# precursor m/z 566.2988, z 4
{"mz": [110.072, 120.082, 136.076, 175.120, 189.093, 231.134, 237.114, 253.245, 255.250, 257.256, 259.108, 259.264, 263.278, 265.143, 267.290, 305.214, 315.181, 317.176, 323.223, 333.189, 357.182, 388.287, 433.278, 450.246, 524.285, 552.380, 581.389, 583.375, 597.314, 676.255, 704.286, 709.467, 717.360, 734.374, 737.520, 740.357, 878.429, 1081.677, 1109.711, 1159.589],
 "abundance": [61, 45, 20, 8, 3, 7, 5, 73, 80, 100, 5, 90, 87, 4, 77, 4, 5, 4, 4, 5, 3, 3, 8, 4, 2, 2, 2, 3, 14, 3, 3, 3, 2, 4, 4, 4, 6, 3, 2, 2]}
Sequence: [TMTpro]-K[TMTpro]QPFC[Carbamidomethyl]DGSHFFQR (confident)
Molecular formula: C90[13C]14H154N24[15N]4O26S
Precursor mass error: +0.0 ppm
Explained intensity: 20%
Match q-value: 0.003
Precursor neutral mass: 2261.166 Da
Order not shown by the fragments: Q2-F4, C5-D6, G7-S8, F11-Q12
Fragment matches: 175.12 y1; 450.25 y3; 597.31 y4; 734.37 y5; 878.43 y7; 737.52 b1; 1109.71 b4; 717.36 y5-NH3; 110.07 immonium H; 120.08 immonium F; 305.21 whole tag

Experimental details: The sample was taken from Cricetulus griseus. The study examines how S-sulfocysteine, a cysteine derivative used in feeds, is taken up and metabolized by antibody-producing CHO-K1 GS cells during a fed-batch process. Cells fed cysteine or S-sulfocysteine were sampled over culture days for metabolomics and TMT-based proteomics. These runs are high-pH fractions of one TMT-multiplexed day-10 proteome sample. Conditions of this sample: run type: fraction series; strain: CHO-K1 GS; material: cells; extract: tryptic peptides, high pH reversed-phase fraction; fraction: fraction 4. The protease used was trypsin. Recorded on timsTOF Pro.